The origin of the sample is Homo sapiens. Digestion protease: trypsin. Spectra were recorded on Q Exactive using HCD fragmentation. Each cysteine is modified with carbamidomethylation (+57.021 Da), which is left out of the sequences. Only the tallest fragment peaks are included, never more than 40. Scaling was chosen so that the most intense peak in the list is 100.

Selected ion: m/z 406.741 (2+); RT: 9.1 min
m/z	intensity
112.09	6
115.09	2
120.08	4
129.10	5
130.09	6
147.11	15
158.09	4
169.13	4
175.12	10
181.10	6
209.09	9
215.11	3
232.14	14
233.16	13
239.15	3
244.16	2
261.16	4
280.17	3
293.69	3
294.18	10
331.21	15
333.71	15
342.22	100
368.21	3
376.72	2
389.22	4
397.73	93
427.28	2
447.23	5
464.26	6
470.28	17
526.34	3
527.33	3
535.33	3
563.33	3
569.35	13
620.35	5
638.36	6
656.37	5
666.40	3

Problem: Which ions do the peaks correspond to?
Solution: 175.12 y_1 +R | 232.14 y_2 +G | 331.21 y_3 +V | 244.16 y_4^2 +R | 293.69 y_5^2 +V | 342.22 y_6^2 +P | 638.36 b_6 | 158.09 y_1-17 | 215.11 y_2-17 | 470.28 y_4-17 | 569.35 y_5-17 | 666.40 y_6-17 | 333.71 y_6-17^2 | 209.09 b_2-18 | 464.26 b_4-18 | 563.33 b_5-18 | 620.35 b_6-18 | 397.73 p-18^2 | 112.09 imm R-17

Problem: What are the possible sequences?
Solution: EPVRVGR
Match probability: 0.99
Other candidates: none in contention

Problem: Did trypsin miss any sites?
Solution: Missed sites: 1, after R4.